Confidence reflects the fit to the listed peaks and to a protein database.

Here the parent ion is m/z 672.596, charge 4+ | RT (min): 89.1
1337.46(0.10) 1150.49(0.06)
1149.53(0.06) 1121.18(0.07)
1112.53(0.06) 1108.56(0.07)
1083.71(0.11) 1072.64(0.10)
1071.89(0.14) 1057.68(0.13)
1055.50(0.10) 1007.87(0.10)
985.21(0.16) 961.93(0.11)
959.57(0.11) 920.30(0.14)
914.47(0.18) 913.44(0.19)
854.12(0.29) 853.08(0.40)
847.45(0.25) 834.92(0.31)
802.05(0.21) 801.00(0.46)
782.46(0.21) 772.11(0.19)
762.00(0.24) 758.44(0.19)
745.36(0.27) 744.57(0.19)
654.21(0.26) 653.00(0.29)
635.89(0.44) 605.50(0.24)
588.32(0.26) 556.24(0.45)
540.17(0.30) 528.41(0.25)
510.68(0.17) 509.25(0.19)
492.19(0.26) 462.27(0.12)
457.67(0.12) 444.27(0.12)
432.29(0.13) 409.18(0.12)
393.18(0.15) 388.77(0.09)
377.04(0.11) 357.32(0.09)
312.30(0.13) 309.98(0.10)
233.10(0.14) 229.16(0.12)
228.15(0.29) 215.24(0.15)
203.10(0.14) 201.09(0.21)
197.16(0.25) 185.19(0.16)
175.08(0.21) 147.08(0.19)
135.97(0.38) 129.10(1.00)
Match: KVPALKDGDFLMAESTAMLLYM[+15.9949]AR
Est. probability: 0.95
Other candidates: -
Modified residues: oxidation on M22
Elemental formula: C119H195N29O35S3
Calculated monoisotopic mass: 2686.3533 Da
Bond coverage: 9 of 23
Stretches of unproven order: K1-V2, P3-L5, K6-D7, G8-E14, S15-A17, M22-A23
Fragment assignments:
1337.46(0.10)[?] 1150.49(0.06)[?]
1149.53(0.06)[?] 1121.18(0.07)[?]
1112.53(0.06)[?] 1108.56(0.07)[?]
1083.71(0.11)[?] 1072.64(0.10)[?]
1071.89(0.14)[?] 1057.68(0.13)[b20-18^2]
1055.50(0.10)[?] 1007.87(0.10)[?]
985.21(0.16)[?] 961.93(0.11)[?]
959.57(0.11)[y17-18^2] 920.30(0.14)[?]
914.47(0.18)[?] 913.44(0.19)[y7]
854.12(0.29)[?] 853.08(0.40)[?]
847.45(0.25)[?] 834.92(0.31)[?]
802.05(0.21)[?] 801.00(0.46)[?]
782.46(0.21)[y6] 772.11(0.19)[?]
762.00(0.24)[?] 758.44(0.19)[b14^2]
745.36(0.27)[?] 744.57(0.19)[?]
654.21(0.26)[?] 653.00(0.29)[?]
635.89(0.44)[b18^3] 605.50(0.24)[?]
588.32(0.26)[?] 556.24(0.45)[y4]
540.17(0.30)[?] 528.41(0.25)[?]
510.68(0.17)[?] 509.25(0.19)[b5]
492.19(0.26)[?] 462.27(0.12)[?]
457.67(0.12)[?] 444.27(0.12)[?]
432.29(0.13)[?] 409.18(0.12)[?]
393.18(0.15)[y3] 388.77(0.09)[?]
377.04(0.11)[b7^2] 357.32(0.09)[?]
312.30(0.13)[?] 309.98(0.10)[?]
233.10(0.14)[?] 229.16(0.12)[?]
228.15(0.29)[b2] 215.24(0.15)[?]
203.10(0.14)[?] 201.09(0.21)[?]
197.16(0.25)[y3^2] 185.19(0.16)[?]
175.08(0.21)[y1] 147.08(0.19)[?]
135.97(0.38)[imm. Y] 129.10(1.00)[?]

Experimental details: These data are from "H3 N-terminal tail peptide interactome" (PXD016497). The sample was prepared from Xenopus laevis. Sample conditions: material: egg extract; extract: biotinylated H3.3 N-terminal tail peptide pull-down, streptavidin beads. The digesting enzyme was trypsin. The instrument was Orbitrap Fusion, and the fragmentation method was HCD. The fragment scans are low resolution (about ±0.5 m/z).